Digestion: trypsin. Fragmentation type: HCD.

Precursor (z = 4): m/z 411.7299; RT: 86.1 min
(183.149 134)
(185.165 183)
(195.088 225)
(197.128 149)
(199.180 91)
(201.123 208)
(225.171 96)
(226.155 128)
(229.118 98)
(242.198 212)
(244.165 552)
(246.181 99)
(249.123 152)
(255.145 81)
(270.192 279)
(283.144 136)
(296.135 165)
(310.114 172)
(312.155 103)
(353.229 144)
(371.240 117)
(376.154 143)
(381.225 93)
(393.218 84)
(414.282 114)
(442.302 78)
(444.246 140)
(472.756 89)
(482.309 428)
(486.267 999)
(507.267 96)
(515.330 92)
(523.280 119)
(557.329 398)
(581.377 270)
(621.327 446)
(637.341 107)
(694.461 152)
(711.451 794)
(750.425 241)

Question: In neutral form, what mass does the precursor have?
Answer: 1642.890 Da, obtained as 4 × (m/z − 1.00728).

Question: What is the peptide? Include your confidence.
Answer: RITDLTGHLQQHPK (0.99)

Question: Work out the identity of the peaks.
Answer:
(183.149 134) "unknown"
(185.165 183) "unknown"
(195.088 225) "unknown"
(197.128 149) "unknown"
(199.180 91) "unknown"
(201.123 208) "unknown"
(225.171 96) "unknown"
(226.155 128) "y2-H2O"
(229.118 98) "unknown"
(242.198 212) "a2"
(244.165 552) "y2"
(246.181 99) "unknown"
(249.123 152) "unknown"
(255.145 81) "y4++"
(270.192 279) "b2"
(283.144 136) "unknown"
(296.135 165) "int. TGH"
(310.114 172) "unknown"
(312.155 103) "unknown"
(353.229 144) "b3-H2O"
(371.240 117) "b3"
(376.154 143) "unknown"
(381.225 93) "y3"
(393.218 84) "unknown"
(414.282 114) "unknown"
(442.302 78) "unknown"
(444.246 140) "y7++"
(472.756 89) "y8++"
(482.309 428) "unknown"
(486.267 999) "b4"
(507.267 96) "int. HLQQ"
(515.330 92) "unknown"
(523.280 119) "y9++"
(557.329 398) "unknown"
(581.377 270) "unknown"
(621.327 446) "unknown"
(637.341 107) "y5"
(694.461 152) "unknown"
(711.451 794) "unknown"
(750.425 241) "y6"